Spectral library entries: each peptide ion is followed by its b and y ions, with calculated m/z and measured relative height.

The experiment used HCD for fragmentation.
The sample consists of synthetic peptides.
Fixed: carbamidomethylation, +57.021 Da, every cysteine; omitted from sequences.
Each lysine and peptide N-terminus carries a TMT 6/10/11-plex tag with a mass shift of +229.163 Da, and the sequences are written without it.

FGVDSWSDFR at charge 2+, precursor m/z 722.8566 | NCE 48
(175.119, 41) = y1
(322.187, 100) = y2
(377.239, 12) = b1
(434.260, 18) = b2
(437.214, 2) = y3
(524.246, 1) = y4
(533.328, 7) = b3
(648.355, 28) = b4
(735.387, 8) = b5
(797.358, 8) = y6

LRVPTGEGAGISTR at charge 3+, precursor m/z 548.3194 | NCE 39
(175.119, 100) = y1
(250.181, 71) = b2^2+
(276.167, 10) = y2
(299.716, 4) = b3^2+
(343.254, 15) = b1
(348.242, 3) = b4^2+
(363.199, 33) = y3
(398.766, 4) = b5^2+
(427.276, 8) = b6^2+
(476.283, 13) = y4
(491.798, 18) = b7^2+
(499.355, 5) = b2
(520.309, 18) = b8^2+
(523.267, 3) = y11^2+
(533.304, 51) = y5
(555.827, 16) = b9^2+
(584.338, 50) = b10^2+
(604.341, 16) = y6
(640.880, 11) = b11^2+
(661.363, 54) = y7
(734.920, 8) = b13^2+
(790.405, 8) = y8
(847.427, 26) = y9
(948.474, 8) = y10
(1045.527, 11) = y11
(1167.668, 4) = b10

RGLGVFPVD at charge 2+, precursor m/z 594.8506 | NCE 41
(233.113, 25) = y2
(307.203, 44) = b4^2+
(330.166, 45) = y3
(356.737, 47) = b5^2+
(386.271, 20) = b1
(430.271, 62) = b6^2+
(443.293, 3) = b2
(477.234, 8) = y4
(478.798, 44) = b7^2+
(556.377, 4) = b3
(613.398, 56) = b4
(712.467, 100) = b5
(859.535, 95) = b6

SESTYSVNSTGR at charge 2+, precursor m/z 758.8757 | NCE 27
(175.119, 59) = y1
(232.140, 13) = y2
(317.202, 57) = b1
(333.188, 18) = y3
(420.220, 20) = y4
(446.245, 100) = b2
(533.277, 20) = b3
(534.263, 18) = y5
(634.325, 57) = b4
(720.363, 46) = y7
(797.388, 56) = b5
(883.427, 16) = y8
(884.420, 51) = b6
(983.488, 32) = b7
(984.474, 39) = y9
(1071.506, 52) = y10
(1097.531, 19) = b8
(1184.563, 14) = b9
(1200.549, 23) = y11

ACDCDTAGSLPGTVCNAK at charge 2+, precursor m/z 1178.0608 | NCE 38
(301.207, 30) = b1
(376.276, 53) = y1
(447.313, 56) = y2
(461.238, 16) = b2
(561.356, 25) = y3
(576.265, 71) = b3
(721.386, 46) = y4
(736.296, 12) = b4
(820.455, 17) = y5
(851.323, 84) = b5
(921.503, 10) = y6
(952.370, 23) = b6
(978.524, 8) = y7
(1023.407, 17) = b7
(1075.577, 100) = y8
(1080.429, 23) = b8
(1167.461, 49) = b9
(1188.661, 10) = y9
(1280.545, 28) = b10
(1332.714, 9) = y11

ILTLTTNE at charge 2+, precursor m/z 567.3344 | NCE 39
(148.060, 11) = y1
(262.103, 18) = y2
(343.254, 27) = b1
(363.151, 2) = y3
(456.338, 37) = b2
(557.386, 100) = b3
(670.470, 51) = b4
(771.518, 21) = b5
(872.565, 3) = b6

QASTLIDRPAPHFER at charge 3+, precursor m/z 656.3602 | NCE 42
(120.081, 29) = Imm-F
(175.119, 100) = y1
(226.119, 8) = y3^2+
(294.648, 5) = y4^2+
(304.162, 7) = y2
(343.174, 7) = y5^2+
(358.229, 27) = b1
(427.219, 2) = y7^2+
(429.266, 17) = b2
(451.230, 9) = y3
(505.270, 15) = y8^2+
(516.298, 18) = b3
(557.825, 9) = b8^2+
(588.289, 5) = y4
(606.351, 3) = b9^2+
(617.346, 46) = b4
(641.869, 29) = b10^2+
(685.342, 26) = y5
(690.396, 5) = b11^2+
(730.430, 29) = b5
(756.379, 8) = y6
(758.925, 6) = b12^2+
(805.426, 6) = y14^2+
(843.514, 6) = b6
(853.432, 39) = y7
(958.541, 12) = b7

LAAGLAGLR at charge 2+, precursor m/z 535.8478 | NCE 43
(175.119, 97) = y1
(288.203, 6) = y2
(329.206, 4) = y7^2+
(343.254, 55) = b1
(345.224, 9) = y3
(414.291, 37) = b2
(416.262, 9) = y4
(485.328, 27) = b3
(529.346, 4) = y5
(542.350, 100) = b4
(586.367, 14) = y6
(655.434, 62) = b5
(657.404, 17) = y7
(726.471, 25) = b6
(728.441, 47) = y8
(783.493, 44) = b7

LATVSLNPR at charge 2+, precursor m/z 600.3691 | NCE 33
(175.119, 23) = y1
(272.172, 63) = y2
(343.254, 100) = b1
(386.215, 9) = y3
(414.291, 39) = b2
(499.299, 6) = y4
(515.339, 23) = b3
(586.331, 13) = y5
(614.407, 21) = b4
(685.399, 9) = y6
(701.440, 23) = b5
(786.447, 19) = y7
(814.524, 14) = b6
(857.484, 41) = y8
(928.567, 36) = b7

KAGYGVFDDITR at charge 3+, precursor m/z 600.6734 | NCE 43
(175.119, 85) = y1
(276.167, 16) = y2
(294.218, 19) = b1^2+
(329.736, 11) = b2^2+
(358.247, 31) = b3^2+
(389.251, 100) = y3
(439.779, 30) = b4^2+
(468.289, 86) = b5^2+
(504.278, 55) = y4
(517.824, 44) = b6^2+
(587.428, 9) = b1
(591.358, 10) = b7^2+
(619.305, 10) = y5
(648.871, 28) = b8^2+
(658.465, 3) = b2
(706.385, 51) = b9^2+
(715.487, 5) = b3
(766.373, 12) = y6
(813.451, 3) = b11^2+
(865.441, 3) = y7
(878.550, 4) = b4
(922.463, 10) = y8
(935.571, 9) = b5
(1034.640, 2) = b6
(1085.526, 3) = y9
(1142.548, 7) = y10
(1213.585, 9) = y11
(1296.735, 2) = b8
(1411.762, 1) = b9

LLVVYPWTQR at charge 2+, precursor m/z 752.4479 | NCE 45
(175.119, 66) = y1
(303.178, 11) = y2
(343.254, 98) = b1
(404.225, 9) = y3
(456.338, 91) = b2
(555.407, 100) = b3
(590.305, 4) = y4
(654.475, 85) = b4
(687.357, 31) = y5
(817.539, 38) = b5
(850.421, 15) = y6
(949.489, 18) = y7
(1048.557, 12) = y8
(1161.641, 16) = y9